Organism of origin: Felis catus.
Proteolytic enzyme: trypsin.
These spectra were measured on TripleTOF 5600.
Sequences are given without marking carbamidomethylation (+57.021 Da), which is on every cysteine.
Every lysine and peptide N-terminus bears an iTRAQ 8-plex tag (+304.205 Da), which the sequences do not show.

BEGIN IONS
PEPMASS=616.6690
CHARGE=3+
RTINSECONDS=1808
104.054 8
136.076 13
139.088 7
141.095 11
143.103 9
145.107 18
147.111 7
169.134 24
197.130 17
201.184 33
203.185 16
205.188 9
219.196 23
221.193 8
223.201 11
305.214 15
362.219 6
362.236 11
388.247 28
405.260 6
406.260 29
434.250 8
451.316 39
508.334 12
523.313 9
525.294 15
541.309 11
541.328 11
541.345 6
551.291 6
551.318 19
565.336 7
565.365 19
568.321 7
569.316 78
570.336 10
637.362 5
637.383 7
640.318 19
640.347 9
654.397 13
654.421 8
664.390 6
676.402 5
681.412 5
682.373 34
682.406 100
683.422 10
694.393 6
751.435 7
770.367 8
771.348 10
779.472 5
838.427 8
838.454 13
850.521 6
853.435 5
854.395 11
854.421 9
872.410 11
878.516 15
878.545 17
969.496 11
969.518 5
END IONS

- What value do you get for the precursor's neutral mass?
  The neutral mass is 1846.985 Da, from (m/z − 1.00728) × 3.

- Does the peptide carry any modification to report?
  No reportable modification.

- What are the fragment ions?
  y1 451.316
y2 508.334
y4++ 362.219
y9++ 640.347
b2 569.316
b3 682.406
b2-H2O 551.318
b3-H2O 664.390
a2 541.328
a3 654.421
Y immonium 136.076
cleaved tag 305.214

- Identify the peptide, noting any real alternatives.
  {"YTIEAENQSGK": "95%"}

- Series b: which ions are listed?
  b2 and b3.

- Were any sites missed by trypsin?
  No site was missed.

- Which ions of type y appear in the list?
  y1, y2, y4 and y9.

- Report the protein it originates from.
  Titin (TTN, A0ABI8A553), residues 31658 to 31668.